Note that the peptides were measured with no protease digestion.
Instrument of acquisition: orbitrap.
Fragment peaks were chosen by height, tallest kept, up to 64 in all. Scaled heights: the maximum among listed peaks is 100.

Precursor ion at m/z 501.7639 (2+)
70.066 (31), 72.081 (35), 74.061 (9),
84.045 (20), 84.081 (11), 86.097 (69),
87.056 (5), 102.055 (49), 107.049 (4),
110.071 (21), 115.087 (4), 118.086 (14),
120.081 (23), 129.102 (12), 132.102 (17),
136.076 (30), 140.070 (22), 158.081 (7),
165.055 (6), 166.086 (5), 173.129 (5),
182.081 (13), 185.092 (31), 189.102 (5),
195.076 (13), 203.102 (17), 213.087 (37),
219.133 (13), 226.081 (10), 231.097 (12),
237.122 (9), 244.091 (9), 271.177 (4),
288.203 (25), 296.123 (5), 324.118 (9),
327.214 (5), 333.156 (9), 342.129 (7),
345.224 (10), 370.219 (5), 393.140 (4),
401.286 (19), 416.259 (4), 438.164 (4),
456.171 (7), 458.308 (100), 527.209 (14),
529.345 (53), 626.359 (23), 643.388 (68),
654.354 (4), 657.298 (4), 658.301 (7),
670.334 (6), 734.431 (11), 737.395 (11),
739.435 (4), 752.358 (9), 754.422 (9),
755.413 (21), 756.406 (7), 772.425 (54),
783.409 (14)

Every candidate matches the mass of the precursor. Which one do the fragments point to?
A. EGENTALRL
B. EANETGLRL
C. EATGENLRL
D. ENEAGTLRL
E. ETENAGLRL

Answer: E

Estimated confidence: secure, 99%
Peak annotations: 74.061: immonium T; 84.045: immonium E-H2O; 86.097: immonium L/I; 87.056: immonium N; 102.055: a1; 132.102: y1; 203.102: a2; 213.087: b2-H2O; 226.081: internal EN-H2O; 231.097: b2; 244.091: internal EN; 271.177: y2-NH3; 288.203: y2; 327.214: internal GLR; 342.129: b3-H2O; 401.286: y3; 456.171: b4-H2O; 458.308: y4; 527.209: b5-H2O; 529.345: y5; 626.359: y6-NH3; 643.388: y6; 754.422: y7-H2O; 772.425: y7